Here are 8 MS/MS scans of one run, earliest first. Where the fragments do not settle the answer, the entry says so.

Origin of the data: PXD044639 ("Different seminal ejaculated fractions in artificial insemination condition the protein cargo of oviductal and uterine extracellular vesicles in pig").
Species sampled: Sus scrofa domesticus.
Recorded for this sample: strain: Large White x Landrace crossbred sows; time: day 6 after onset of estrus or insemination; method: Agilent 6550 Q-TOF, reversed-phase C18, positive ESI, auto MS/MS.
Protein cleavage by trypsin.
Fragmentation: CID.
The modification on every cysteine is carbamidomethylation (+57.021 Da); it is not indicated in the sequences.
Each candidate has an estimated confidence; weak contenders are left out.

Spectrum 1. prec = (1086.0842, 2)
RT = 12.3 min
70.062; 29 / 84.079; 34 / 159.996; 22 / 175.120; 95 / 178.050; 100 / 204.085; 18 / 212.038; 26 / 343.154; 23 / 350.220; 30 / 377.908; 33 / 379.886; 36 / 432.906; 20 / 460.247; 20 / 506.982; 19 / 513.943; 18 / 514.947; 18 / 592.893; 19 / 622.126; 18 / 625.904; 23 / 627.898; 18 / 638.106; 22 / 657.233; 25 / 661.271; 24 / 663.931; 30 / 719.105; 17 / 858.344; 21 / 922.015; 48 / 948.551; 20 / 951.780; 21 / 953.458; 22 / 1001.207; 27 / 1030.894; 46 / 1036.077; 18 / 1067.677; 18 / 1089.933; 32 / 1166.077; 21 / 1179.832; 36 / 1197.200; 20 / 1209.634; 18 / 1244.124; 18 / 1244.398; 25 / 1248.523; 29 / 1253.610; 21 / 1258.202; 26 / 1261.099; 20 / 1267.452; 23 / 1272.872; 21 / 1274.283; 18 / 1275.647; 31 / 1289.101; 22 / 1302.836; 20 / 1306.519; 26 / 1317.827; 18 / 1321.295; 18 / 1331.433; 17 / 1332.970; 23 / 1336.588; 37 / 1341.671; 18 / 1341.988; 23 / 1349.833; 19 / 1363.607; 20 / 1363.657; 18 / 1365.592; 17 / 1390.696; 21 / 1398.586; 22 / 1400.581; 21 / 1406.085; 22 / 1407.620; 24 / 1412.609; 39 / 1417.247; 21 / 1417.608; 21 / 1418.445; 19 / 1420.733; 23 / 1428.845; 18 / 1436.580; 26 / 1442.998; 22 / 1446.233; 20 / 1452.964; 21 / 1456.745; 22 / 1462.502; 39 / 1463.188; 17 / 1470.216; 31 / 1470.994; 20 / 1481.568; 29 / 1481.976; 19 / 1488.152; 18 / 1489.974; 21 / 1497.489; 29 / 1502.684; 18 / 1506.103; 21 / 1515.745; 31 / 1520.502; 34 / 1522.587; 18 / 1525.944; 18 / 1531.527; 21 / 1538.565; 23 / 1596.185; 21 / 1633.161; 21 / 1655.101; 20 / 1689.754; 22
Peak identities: no assignments
Interpretation: no reliable match

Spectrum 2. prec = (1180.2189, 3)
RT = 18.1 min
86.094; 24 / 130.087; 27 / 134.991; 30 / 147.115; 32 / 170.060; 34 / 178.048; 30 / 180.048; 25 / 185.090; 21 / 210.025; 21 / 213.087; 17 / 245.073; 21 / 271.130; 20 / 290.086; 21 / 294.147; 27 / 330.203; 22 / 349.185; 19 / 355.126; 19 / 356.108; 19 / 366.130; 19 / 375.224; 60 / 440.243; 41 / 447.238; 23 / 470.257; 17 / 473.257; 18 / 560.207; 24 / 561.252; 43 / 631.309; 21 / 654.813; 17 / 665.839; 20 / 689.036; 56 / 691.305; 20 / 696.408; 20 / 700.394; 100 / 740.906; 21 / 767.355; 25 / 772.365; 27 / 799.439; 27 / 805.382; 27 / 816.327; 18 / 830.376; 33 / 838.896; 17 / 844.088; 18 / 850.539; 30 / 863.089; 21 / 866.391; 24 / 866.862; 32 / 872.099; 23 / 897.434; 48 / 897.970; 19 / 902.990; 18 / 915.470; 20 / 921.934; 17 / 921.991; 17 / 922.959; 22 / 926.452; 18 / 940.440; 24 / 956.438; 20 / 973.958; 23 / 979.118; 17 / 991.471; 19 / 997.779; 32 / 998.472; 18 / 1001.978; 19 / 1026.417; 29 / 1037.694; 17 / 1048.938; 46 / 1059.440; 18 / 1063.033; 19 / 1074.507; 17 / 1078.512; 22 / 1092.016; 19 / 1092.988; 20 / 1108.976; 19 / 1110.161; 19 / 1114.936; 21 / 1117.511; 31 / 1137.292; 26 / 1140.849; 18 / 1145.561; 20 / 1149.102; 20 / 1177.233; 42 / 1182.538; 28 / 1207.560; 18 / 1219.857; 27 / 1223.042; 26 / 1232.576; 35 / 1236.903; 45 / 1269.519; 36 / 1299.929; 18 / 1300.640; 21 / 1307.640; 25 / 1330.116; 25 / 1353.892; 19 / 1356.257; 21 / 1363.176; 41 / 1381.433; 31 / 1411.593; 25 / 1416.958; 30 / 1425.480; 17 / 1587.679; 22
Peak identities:
- 147.115: y1 +K
- 375.224: y3 +LD
- 700.394: y6 +PEV
- 830.376: y15++
- 1074.507: y30+++
- 561.252: b5
- 991.471: b9
- 1078.512: b10 +S
- 1207.560: b11 +E
- 940.440: b18++
- 130.087: y1-NH3
- 921.934: y17-H2O++
- 185.090: b2-H2O
- 86.094: immonium L/I
Interpretation: TTDKDVMTVSEVTASINSPSEEDSSEVPEVLDK
P(correct): 0.90
Close rivals: nothing close
Mass error: -1.6 ppm; Source protein: Lipopolysaccharide-responsive and beige-like anchor protein (LRBA, A0A0B8RTI4)

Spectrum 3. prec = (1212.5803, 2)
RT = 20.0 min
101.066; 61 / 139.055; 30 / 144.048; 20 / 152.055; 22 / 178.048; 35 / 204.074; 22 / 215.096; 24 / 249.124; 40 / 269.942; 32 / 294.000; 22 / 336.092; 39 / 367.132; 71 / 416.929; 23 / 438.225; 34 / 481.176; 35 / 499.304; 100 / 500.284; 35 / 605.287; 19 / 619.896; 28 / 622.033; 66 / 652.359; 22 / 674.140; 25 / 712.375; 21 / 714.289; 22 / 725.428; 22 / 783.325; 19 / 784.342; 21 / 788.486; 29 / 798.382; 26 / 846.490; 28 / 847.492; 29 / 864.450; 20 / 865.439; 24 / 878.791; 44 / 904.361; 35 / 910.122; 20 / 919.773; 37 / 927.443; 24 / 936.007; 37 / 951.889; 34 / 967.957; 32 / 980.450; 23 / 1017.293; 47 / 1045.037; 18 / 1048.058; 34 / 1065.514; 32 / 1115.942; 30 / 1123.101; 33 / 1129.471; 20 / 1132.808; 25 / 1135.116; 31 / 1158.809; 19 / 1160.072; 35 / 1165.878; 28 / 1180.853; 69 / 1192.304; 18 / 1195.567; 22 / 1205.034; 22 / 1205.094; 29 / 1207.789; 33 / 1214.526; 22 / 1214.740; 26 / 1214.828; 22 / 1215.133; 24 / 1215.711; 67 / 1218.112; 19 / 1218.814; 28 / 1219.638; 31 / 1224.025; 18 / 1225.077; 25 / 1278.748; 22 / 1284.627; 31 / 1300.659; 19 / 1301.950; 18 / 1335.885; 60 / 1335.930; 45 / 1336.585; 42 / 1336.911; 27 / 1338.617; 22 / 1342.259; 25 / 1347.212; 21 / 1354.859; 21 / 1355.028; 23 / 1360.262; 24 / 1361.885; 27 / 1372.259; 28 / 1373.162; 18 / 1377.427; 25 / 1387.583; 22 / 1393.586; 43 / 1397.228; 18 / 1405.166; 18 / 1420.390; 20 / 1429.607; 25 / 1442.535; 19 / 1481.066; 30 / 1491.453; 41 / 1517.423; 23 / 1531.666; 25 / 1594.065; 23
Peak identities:
- 499.304: y4
- 846.490: y7 +PIH
- 1300.659: y11
- 605.287: b5
- 847.492: y7 iso1
Interpretation: TLFDQWMSDPENNPIHPNLR
P(correct): 0.60
Close rivals: something else (0.40)

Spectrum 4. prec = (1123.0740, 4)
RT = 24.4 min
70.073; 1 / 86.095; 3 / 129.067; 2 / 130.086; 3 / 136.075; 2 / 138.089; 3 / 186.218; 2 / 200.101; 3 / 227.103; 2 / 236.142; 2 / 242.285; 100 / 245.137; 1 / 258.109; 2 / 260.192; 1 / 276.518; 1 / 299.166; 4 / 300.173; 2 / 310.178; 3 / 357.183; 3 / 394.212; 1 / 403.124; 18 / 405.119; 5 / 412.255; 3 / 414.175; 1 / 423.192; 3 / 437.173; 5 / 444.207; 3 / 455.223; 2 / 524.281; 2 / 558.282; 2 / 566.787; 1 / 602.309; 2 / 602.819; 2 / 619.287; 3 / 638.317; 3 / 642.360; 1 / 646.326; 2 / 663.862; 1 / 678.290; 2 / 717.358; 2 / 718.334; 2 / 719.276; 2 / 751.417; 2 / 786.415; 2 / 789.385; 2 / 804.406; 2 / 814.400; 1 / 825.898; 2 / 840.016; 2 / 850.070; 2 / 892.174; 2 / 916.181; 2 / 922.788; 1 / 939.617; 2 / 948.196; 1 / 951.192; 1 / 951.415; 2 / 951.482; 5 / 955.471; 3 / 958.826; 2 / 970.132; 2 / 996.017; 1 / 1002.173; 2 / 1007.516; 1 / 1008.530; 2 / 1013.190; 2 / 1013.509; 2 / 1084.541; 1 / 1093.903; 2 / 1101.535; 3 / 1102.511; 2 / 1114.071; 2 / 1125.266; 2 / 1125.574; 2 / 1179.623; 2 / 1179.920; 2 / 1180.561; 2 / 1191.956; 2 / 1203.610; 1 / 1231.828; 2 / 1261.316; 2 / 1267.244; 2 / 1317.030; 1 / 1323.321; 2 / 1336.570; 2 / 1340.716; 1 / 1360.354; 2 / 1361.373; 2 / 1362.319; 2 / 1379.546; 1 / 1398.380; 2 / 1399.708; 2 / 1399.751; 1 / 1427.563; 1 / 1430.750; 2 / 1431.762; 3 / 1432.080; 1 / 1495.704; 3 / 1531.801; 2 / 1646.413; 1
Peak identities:
- 646.326: y6
- 717.358: y7 +A
- 1203.610: y11
- 602.309: y11++
- 1008.530: y18++
- 1430.750: y36+++
- 200.101: b2 +AQ
- 299.166: b3 +V
- 412.255: b4 +L
- 955.471: b8
- 951.482: y17-NH3++
- 86.095: immonium L/I
- 136.075: immonium Y
Interpretation: AQVLDWELQEQLWPHMEALRPRPSVYIPEFIAANQSAR
P(correct): 0.60
Close rivals: something else (0.40)

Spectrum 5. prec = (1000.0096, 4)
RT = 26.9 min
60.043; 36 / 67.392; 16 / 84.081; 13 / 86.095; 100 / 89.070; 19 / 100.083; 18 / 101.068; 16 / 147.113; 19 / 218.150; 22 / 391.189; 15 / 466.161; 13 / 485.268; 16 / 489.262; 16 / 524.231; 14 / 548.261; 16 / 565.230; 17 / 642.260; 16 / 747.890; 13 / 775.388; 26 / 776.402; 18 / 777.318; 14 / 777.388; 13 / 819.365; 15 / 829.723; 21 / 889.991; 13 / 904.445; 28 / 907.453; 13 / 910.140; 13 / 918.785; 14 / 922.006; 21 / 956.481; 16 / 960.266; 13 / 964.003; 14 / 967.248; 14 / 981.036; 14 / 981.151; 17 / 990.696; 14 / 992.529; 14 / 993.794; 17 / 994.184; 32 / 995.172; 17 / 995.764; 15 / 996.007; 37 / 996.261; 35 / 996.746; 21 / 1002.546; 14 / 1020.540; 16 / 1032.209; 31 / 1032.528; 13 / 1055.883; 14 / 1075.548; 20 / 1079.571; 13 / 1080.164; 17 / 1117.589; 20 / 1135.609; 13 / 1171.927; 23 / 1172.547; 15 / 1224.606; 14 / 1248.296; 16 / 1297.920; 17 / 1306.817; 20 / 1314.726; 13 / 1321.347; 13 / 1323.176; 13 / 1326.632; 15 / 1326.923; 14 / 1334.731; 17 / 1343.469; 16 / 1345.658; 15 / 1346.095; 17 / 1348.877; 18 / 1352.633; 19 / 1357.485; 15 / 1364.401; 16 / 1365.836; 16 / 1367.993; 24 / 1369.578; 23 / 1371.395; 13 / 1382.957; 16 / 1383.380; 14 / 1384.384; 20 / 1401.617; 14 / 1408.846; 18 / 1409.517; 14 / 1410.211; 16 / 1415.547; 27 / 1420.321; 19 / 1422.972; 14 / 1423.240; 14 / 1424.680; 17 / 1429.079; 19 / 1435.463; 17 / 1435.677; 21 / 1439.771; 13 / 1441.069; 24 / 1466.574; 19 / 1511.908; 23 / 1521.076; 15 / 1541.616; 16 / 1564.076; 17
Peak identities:
- 147.113: y1 +K
- 218.150: y2 +A
- 548.261: y5 +SQD
- 775.388: y7 +NI
- 904.445: y8 +E
- 956.481: y17++
- 1020.540: y18++ +K
- 964.003: y34++++
- 485.268: b5
- 994.184: b27+++
- 60.043: a1
- 995.764: parent-NH3++++
- 84.081: immonium K-NH3
- 86.095: immonium L/I
- 996.007: parent-NH3++++ iso1
- 996.261: parent-NH3++++ iso2
Interpretation: SGLNLYDHLSAMLTNVLDKRPENAVDIIENISQDAK
P(correct): 0.90
Close rivals: nothing close
Mass error: -4.2 ppm

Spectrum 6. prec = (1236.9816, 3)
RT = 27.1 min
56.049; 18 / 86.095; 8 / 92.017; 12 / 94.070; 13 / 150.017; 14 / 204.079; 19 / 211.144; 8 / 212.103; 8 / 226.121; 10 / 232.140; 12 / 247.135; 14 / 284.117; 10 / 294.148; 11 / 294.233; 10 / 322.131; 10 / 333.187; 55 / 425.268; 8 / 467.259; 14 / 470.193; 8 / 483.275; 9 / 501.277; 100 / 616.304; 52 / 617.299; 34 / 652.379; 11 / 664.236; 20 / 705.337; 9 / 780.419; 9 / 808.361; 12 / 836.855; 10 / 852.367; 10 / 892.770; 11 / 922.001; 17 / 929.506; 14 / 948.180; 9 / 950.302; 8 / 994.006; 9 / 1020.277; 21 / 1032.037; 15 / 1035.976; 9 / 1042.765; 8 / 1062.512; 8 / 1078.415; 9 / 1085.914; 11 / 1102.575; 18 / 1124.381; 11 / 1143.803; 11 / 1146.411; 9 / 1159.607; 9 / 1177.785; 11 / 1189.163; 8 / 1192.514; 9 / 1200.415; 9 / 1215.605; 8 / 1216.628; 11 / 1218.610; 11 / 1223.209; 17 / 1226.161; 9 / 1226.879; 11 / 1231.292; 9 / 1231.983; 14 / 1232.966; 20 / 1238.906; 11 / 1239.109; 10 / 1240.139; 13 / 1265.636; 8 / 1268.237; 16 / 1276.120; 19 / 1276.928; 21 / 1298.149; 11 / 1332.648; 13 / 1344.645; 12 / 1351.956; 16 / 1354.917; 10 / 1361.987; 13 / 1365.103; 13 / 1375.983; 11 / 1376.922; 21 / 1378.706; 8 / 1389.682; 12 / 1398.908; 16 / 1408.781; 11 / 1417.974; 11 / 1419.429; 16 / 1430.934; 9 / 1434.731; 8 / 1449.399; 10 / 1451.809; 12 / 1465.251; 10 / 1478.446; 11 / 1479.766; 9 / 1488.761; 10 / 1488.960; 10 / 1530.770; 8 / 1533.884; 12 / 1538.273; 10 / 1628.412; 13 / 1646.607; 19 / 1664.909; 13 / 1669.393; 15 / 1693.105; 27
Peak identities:
- 232.140: y2 +GR
- 333.187: y3 +T
- 501.277: y5 +PA
- 616.304: y6 +D
- 929.506: y9 +TLV
- 1332.648: y13
- 1215.605: b11
- 705.337: b7-H2O
- 1488.761: b29-H2O++
- 1231.292: parent-NH3+++
- 86.095: immonium L/I
Interpretation: SFFQAAAEHLLPAGATLPLLEAQAATCTLVDPATGR
P(correct): 0.60
Close rivals: something else (0.40)

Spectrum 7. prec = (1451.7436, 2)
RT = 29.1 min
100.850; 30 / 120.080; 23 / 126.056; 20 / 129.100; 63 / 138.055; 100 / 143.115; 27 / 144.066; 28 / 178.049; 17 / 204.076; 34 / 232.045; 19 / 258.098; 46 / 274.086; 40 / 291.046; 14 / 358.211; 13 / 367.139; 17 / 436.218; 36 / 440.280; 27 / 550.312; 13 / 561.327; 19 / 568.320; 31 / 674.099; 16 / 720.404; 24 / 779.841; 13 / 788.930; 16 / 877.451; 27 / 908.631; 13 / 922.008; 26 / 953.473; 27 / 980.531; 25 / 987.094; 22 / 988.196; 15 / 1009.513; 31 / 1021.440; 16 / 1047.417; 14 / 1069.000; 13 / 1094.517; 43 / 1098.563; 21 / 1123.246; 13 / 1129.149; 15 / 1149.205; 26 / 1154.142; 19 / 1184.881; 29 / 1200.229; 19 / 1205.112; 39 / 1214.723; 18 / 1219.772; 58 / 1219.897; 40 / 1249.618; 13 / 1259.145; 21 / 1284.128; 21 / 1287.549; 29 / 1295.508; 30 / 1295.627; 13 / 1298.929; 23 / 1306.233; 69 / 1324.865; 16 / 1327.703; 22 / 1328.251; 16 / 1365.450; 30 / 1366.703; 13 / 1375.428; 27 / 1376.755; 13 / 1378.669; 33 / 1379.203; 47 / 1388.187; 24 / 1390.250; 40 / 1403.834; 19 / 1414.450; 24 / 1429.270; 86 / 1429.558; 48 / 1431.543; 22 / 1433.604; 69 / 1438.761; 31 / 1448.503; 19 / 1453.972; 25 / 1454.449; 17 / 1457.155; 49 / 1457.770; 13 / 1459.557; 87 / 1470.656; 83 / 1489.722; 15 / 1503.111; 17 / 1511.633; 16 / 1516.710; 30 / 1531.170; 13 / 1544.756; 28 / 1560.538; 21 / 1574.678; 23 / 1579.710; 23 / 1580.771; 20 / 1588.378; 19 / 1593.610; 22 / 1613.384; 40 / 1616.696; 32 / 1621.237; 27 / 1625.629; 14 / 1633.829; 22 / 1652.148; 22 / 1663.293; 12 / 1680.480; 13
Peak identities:
- 561.327: y5
- 877.451: y8 +MGQ
- 1366.703: y26++
- 980.531: b11
- 358.211: y3-NH3
- 953.473: y17-NH3++
- 1009.513: y18-H2O++
- 720.404: b9-H2O
- 120.080: immonium F
Interpretation: GIPAAVSAAELQFALQSLEEMGQVSVTR
P(correct): 0.60
Close rivals: TVPPHRRQTSSTTAFQQPSQTHRPR with an M+1 precursor (0.15); something else (0.25)

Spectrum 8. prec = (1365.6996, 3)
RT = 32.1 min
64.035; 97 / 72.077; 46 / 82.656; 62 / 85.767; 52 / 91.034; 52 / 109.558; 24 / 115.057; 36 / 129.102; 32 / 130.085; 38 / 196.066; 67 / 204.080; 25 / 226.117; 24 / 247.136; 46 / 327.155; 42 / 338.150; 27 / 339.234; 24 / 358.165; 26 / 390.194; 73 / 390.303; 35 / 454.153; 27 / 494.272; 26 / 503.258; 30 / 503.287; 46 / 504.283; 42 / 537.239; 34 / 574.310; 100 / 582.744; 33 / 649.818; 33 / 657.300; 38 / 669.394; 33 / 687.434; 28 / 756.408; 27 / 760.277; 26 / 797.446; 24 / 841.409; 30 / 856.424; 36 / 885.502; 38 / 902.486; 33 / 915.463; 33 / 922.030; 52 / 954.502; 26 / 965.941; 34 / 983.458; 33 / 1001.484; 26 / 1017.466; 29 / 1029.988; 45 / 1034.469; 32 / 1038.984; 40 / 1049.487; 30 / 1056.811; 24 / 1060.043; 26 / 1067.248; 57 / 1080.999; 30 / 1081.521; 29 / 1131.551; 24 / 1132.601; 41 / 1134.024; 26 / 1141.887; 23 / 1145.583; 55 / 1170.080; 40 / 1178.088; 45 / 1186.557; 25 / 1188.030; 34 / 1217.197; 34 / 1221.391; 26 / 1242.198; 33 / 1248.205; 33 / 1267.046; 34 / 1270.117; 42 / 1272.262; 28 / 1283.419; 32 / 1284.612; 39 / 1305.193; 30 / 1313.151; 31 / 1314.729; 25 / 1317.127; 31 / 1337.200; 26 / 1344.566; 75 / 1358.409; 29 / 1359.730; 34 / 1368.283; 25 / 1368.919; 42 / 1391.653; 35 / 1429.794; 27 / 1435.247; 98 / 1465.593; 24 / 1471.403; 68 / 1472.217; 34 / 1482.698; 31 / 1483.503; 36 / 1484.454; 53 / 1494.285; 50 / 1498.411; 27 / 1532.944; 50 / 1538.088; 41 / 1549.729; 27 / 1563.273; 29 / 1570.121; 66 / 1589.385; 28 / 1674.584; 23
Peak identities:
- 390.194: y3 +NEK
- 503.287: y4 +L
- 574.310: y5 +A
- 902.486: y8 +SQI
- 129.102: y1-H2O
- 130.085: y1-NH3
- 669.394: y6-H2O
- 797.446: y7-H2O
Interpretation: IVPEDFETMLNSNINDLLMVTYLANLTQSQIALNEK
P(correct): 0.60
Close rivals: something else (0.40)